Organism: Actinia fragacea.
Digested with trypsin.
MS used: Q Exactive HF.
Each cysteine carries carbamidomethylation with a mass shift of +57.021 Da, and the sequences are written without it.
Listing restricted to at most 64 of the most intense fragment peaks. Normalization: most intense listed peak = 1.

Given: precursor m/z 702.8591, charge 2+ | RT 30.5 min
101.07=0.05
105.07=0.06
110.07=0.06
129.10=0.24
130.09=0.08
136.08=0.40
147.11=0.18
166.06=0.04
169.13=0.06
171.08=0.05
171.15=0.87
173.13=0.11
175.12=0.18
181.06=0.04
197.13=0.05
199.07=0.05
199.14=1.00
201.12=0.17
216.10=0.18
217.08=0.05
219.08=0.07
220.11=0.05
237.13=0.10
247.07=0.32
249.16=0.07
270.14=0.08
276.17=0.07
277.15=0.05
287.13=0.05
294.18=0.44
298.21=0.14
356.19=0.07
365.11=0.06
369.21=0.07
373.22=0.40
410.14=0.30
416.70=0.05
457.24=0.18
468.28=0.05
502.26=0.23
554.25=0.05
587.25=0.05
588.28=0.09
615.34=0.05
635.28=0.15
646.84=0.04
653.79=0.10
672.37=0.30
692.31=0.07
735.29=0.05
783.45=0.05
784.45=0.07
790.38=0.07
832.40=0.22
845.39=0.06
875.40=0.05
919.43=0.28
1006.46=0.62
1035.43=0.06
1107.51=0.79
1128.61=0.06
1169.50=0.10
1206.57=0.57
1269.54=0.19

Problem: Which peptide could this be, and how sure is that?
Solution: VVVTSSCGIEPTR, probability 99%

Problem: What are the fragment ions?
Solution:
171.15,a2
173.13,internal VT-CO
175.12,y1
199.14,b2
201.12,internal VT
298.21,b3
356.19,y3-NH3
373.22,y3
416.70,y7²⁺
468.28,b5-H2O
502.26,y4
554.25,y10²⁺
615.34,y5
672.37,y6
790.38,b8
832.40,y7
919.43,y8
1006.46,y9
1107.51,y10
1206.57,y11
Probably co-isolated: SQANQPVLPHCVSCEQPR [z=3] - b2 216.10, b3 287.13, y7 875.40, y8 1035.43, y10 1269.54